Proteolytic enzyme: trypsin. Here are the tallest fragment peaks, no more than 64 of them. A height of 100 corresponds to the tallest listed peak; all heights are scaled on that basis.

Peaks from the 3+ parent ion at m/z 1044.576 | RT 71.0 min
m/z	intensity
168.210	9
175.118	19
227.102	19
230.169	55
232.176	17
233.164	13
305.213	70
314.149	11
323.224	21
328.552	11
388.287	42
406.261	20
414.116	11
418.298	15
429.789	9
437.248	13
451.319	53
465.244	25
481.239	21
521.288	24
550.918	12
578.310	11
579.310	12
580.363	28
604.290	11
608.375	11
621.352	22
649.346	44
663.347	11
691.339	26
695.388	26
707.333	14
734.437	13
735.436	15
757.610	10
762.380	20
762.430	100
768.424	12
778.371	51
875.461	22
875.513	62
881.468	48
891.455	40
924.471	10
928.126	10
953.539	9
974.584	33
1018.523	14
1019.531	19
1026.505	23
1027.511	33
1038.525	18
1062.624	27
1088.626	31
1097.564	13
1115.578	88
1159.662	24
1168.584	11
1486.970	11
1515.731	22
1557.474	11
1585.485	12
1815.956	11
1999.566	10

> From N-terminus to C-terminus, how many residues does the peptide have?
Length: 19 residues.

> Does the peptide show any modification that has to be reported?
Yes, it carries a TMTpro tag on the N-terminus, a TMTpro tag on K13 and a TMTpro tag on K19.

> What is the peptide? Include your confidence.
* (+304.21)-TDGALLVNAMFFK(+304.21)PHWDEK(+304.21) [0.99]

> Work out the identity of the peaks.
762.430 -> b(5), 1115.578 -> y(6), 305.213 -> whole tag, 875.513 -> b(6), 451.319 -> y(1), 881.468 -> y(4), 649.346 -> b(4), 974.584 -> b(7), 1088.626 -> b(8), 580.363 -> y(2), 695.388 -> y(3), 521.288 -> b(2), 1159.662 -> b(9), 621.352 -> a(4), 406.261 -> b(1), 1018.523 -> y(5), 734.437 -> a(5), 1097.564 -> y(6)-H2O, 578.310 -> b(3)

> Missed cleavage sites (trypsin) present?
It has none.

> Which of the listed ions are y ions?
y1, y2, y3, y4, y5 and y6.

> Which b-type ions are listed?
b1, b2, b3, b4, b5, b6, b7, b8 and b9.

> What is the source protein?
Serpin H1 (SERPINH1, P50454), residues 195 to 213.